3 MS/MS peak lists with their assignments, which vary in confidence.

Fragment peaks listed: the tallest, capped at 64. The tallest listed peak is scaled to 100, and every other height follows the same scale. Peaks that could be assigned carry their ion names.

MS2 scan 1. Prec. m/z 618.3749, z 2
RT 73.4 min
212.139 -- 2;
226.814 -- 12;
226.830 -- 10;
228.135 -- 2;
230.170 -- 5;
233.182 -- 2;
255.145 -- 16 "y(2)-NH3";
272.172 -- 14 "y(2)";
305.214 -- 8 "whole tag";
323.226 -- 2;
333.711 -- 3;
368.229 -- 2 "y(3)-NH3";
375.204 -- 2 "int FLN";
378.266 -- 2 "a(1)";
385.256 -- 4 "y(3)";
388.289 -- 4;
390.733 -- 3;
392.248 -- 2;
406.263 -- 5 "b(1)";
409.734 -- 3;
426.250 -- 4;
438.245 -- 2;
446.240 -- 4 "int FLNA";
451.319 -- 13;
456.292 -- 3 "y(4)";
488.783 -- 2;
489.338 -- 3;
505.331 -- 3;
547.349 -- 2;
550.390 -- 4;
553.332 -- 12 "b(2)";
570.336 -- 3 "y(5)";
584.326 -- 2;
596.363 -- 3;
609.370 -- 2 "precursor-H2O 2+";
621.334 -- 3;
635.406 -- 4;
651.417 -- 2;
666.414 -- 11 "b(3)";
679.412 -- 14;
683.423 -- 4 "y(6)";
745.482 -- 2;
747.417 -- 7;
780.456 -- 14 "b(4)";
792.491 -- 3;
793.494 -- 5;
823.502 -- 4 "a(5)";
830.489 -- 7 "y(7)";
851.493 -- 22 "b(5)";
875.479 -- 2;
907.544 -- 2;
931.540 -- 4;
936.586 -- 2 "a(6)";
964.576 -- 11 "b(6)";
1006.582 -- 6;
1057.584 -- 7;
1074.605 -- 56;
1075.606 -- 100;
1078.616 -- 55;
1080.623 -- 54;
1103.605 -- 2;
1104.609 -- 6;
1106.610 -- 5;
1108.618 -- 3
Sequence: (+304.21)-TFLNALPR (99%)
Chemical formula: C51[13C]7H95N13[15N]2O14
Mass error: -0.5 ppm

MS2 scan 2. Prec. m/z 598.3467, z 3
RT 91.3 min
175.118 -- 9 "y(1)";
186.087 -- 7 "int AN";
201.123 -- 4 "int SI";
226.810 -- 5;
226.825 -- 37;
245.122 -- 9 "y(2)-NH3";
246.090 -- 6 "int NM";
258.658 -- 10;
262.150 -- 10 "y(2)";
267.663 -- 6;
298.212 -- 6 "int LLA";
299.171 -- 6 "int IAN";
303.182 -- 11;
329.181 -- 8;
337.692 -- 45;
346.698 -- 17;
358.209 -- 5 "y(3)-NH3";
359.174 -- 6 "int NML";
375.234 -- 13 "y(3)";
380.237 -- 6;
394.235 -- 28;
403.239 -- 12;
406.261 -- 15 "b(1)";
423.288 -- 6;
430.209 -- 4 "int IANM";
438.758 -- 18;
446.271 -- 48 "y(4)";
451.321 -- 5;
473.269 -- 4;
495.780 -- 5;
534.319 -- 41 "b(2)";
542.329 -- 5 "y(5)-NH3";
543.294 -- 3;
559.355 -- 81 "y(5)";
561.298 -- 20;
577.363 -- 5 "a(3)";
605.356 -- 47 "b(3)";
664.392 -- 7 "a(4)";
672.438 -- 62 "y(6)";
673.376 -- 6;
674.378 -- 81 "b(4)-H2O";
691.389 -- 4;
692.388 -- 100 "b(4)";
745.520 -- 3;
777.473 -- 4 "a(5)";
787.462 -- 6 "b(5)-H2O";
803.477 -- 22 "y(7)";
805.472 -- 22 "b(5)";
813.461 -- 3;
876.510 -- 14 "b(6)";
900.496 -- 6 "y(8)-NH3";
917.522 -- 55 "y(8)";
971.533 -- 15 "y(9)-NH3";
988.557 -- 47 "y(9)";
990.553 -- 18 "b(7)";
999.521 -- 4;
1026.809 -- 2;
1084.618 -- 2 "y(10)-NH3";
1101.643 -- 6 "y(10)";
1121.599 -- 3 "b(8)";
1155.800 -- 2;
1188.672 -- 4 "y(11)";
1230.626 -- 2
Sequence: (+304.21)-TQASIANMLLALSR (99%)
Chemical formula: C71[13C]7H138N20[15N]2O23S
Mass error: -1.0 ppm

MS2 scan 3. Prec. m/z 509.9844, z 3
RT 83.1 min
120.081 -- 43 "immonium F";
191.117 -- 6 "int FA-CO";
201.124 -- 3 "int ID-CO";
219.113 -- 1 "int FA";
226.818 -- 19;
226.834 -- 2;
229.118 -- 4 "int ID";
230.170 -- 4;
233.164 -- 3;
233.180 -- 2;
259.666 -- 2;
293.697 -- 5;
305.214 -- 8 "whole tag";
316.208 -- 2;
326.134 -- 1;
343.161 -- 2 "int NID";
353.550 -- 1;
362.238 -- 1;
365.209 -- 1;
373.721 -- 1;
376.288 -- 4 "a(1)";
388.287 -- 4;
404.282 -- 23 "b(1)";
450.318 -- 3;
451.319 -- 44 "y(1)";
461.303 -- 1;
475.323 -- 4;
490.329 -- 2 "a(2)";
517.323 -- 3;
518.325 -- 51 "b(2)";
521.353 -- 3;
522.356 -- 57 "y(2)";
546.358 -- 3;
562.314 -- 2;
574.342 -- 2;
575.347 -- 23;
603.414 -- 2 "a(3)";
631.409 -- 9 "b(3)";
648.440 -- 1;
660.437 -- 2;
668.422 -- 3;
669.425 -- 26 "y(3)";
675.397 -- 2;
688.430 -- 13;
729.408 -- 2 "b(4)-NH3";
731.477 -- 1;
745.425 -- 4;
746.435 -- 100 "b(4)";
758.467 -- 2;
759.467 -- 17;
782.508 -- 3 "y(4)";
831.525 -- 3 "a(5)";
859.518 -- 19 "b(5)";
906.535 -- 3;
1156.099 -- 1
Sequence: (+304.21)-VNIDIFAK(+304.21) (65%); else (+304.21)-VNIDLFAK(+304.21) (35%)

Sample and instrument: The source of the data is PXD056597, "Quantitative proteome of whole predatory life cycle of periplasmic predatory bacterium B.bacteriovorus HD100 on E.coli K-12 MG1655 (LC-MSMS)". Organism: Bdellovibrio bacteriovorus HD100. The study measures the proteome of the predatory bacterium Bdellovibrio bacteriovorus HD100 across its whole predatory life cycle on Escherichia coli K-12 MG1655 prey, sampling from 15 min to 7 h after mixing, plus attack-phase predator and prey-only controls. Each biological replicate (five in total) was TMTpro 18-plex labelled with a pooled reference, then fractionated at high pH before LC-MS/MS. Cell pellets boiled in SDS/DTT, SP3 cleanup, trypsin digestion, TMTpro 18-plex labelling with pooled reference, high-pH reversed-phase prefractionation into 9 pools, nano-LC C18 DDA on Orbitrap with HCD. Protease: trypsin. Data were collected on Orbitrap Fusion Lumos.